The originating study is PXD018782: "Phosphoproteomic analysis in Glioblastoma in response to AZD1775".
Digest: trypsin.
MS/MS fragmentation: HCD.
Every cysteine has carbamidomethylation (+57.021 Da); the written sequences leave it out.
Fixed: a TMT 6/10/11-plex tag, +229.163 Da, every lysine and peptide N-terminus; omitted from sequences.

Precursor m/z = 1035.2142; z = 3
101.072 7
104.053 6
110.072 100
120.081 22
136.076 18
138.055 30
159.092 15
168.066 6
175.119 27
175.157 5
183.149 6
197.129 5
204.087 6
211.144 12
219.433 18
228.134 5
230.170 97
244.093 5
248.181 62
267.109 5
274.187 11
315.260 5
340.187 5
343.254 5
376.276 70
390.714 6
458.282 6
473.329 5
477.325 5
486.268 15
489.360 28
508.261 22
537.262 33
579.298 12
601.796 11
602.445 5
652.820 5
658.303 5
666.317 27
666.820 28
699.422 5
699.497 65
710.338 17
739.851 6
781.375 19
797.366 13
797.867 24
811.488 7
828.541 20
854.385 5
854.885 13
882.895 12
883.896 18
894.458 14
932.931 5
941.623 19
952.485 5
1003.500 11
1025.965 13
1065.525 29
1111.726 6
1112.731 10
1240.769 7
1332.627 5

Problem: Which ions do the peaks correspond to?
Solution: 376.276 y1 | 489.360 y2 | 602.445 y3 | 699.497 y4 | 828.541 y5 | 941.623 y6 | 1111.726 y8 | 1240.769 y9 | 508.261 b2 | 579.298 b3 | 710.338 b4 | 781.375 b5 | 894.458 b6 | 1065.525 b8 | 601.796 b9²⁺ | 666.317 b10²⁺ | 739.851 b11²⁺ | 797.366 b12²⁺ | 854.385 b13²⁺ | 882.895 b14²⁺ | 183.149 PL-CO internal | 211.144 PL internal | 267.109 HE internal | 340.187 IEP internal | 104.053 immonium M | 110.072 immonium H | 120.081 immonium F | 136.076 immonium Y | 230.170 cleaved tag | 666.820 b10²⁺ M+1 | 797.867 b12²⁺ M+1

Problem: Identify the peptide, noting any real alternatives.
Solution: YDAMALGNHEFDNGVEGLIEPLLK
Confidence in the match: 99%

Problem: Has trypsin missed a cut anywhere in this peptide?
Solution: It has none.

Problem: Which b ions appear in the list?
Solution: b2, b3, b4, b5, b6, b8, b9, b10, b11, b12, b13 and b14.

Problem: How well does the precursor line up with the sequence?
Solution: Theoretical m/z = 1035.2107, thus error = +3.4 ppm.